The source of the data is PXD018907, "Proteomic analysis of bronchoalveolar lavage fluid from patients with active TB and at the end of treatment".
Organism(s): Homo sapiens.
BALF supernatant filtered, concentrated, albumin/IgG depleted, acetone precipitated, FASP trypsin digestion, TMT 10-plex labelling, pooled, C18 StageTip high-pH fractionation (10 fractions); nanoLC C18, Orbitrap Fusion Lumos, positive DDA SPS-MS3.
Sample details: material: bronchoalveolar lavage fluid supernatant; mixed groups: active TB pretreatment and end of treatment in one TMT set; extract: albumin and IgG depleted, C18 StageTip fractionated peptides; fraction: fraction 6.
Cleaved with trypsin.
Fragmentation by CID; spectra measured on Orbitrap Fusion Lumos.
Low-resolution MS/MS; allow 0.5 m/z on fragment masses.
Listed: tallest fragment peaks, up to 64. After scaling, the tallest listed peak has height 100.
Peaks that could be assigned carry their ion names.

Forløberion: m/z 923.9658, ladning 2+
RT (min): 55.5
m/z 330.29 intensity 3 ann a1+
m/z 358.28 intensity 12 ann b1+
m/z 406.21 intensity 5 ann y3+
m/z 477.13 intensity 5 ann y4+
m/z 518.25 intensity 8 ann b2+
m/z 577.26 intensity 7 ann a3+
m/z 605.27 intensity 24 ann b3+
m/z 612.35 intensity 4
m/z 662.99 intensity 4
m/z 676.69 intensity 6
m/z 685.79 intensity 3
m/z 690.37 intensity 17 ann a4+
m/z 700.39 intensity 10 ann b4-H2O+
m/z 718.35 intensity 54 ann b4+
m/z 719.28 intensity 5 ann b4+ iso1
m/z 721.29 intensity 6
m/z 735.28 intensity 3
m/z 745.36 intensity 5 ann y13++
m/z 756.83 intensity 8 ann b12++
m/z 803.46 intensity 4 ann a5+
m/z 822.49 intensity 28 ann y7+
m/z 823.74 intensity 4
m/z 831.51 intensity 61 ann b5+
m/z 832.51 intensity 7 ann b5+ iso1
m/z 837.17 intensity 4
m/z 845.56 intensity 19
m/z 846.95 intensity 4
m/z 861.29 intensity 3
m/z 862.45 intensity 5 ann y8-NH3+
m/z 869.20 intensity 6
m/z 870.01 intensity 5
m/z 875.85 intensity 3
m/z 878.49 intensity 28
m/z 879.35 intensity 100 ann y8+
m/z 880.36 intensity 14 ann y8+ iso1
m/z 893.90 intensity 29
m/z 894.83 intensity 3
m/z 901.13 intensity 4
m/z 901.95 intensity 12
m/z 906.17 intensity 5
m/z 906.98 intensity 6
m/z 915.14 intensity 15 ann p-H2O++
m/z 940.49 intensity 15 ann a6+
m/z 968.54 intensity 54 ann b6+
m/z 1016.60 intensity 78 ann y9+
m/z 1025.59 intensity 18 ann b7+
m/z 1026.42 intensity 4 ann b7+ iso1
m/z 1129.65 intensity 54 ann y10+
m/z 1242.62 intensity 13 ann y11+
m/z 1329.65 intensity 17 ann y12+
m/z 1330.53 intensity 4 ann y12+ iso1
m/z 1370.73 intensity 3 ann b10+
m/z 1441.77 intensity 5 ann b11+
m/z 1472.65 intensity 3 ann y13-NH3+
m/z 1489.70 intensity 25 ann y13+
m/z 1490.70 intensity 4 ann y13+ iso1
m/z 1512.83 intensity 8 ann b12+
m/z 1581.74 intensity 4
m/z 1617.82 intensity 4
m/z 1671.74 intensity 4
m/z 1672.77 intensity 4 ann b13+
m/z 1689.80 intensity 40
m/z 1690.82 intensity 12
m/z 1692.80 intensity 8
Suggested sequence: [+229.1629]-QC[+57.0215]SILHGPTFAAC[+57.0215]R
How sure: confident
PTMs: a TMT 6/10/11-plex tag on the N-terminus, carbamidomethylation on C2 and carbamidomethylation on C13; Chemical formula: C76[13C]4H128N23[15N]O22S2; Theoretical neutral mass: 1845.9181 Da; Matched intensity: 75%; Taxon: Homo sapiens; Neutral mass: 1845.917 Da